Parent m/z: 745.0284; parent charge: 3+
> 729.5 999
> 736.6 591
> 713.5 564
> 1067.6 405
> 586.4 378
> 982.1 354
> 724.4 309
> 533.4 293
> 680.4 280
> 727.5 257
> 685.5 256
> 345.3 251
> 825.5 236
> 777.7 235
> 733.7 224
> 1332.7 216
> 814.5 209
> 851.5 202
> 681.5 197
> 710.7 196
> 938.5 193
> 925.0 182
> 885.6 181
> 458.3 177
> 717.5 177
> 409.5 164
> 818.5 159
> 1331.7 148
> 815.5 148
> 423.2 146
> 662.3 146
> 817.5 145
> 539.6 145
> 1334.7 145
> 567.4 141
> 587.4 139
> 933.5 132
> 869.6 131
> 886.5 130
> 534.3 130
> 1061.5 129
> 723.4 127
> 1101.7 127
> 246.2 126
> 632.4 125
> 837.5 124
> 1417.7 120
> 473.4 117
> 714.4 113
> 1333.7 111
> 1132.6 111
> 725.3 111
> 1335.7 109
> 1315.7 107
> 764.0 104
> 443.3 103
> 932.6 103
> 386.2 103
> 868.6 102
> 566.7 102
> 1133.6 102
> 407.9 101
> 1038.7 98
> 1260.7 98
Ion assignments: 386.2 [y3], 533.4 [y4], 680.4 [y5], 817.5 [y6], 932.6 [y7], 1061.5 [y8], 1132.6 [y9], 566.7 [y9 2+], 710.7 [y12 2+], 586.4 [b4], 685.5 [b5], 814.5 [b6], 885.6 [b7], 1101.7 [b9], 777.7 [b13 2+], 443.3 [a3 or b7 2+], 534.3 [y4 13C], 587.4 [b4 13C], 886.5 [b7 13C]
Ranked matches:
1. [TMT6plex]-ALGDVEASEAEDHFFNPR (secure, 99%)
Modifications: a TMT 6/10/11-plex tag on the N-terminus; Molecular formula: C95[13C]4H146N25[15N]O33; Precursor mass error: -0.7 ppm; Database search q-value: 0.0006; Protein: WD repeat-containing protein 62 (WDR62, O43379); Organism: Homo sapiens; Observed mass: 2232.063 Da; Order taken from the database: A1-D4, S8-E9, N16-R18

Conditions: In terms of species, the sample is from Homo sapiens. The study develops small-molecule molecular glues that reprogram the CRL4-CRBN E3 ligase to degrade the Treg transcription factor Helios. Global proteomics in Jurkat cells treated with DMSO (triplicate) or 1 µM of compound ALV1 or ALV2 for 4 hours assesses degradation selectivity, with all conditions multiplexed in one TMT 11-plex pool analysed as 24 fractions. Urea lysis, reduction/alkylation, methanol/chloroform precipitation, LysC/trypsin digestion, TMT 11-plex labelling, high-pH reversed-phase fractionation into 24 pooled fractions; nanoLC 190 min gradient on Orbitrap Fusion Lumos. Conditions of this sample: run type: fraction series; strain: Jurkat; material: cells; health: T-cell acute lymphoblastic leukemia cell line; time: 4 hours; tmt channels: vehicle (DMSO) x3, ALV1 1 µM, ALV2 1 µM; fraction: 22. The protease here was trypsin. Instrument: Orbitrap Fusion Lumos; fragmentation: CID. Fragment tolerance: 0.5 m/z.